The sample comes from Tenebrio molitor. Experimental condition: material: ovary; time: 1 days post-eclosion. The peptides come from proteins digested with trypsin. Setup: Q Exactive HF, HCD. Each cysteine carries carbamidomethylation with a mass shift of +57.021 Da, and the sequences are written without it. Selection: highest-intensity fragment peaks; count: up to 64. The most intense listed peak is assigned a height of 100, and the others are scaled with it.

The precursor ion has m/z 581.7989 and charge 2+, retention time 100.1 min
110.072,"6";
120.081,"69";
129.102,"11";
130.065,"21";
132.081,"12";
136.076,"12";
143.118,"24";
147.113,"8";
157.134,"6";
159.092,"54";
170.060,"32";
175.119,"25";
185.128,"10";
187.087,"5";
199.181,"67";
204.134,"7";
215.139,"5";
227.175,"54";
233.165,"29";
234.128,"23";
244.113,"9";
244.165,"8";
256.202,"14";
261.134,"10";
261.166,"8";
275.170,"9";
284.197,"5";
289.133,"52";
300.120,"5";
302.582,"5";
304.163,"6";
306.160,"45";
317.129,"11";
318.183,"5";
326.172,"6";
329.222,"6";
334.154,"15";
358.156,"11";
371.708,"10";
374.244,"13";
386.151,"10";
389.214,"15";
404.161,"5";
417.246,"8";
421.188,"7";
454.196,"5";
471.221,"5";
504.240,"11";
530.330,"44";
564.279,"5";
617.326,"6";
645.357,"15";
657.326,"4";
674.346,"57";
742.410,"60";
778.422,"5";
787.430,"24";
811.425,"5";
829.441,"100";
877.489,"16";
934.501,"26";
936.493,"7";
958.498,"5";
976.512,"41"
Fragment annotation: 120.081: F immonium, 159.092: W immonium, 175.119: y1+, 199.181: int. LL-CO, 227.175: int. LL, 300.120: int. SPD, 304.163: y2+, 306.160: a2+, 326.172: int. PDL, 334.154: b2+, 371.708: y6++, 417.246: y3+, 421.188: b3+, 530.330: y4+, 645.357: y5+, 742.410: y6+, 811.425: y7-H2O+, 829.441: y7+, 958.498: y8-H2O+, 976.512: y8+
Proposed sequence: WFSPDLLER
Match confidence: 99%
Calculated monoisotopic mass: 1161.5819 Da | Bonds covered: 8 of 8 | Residues the ladder does not order: none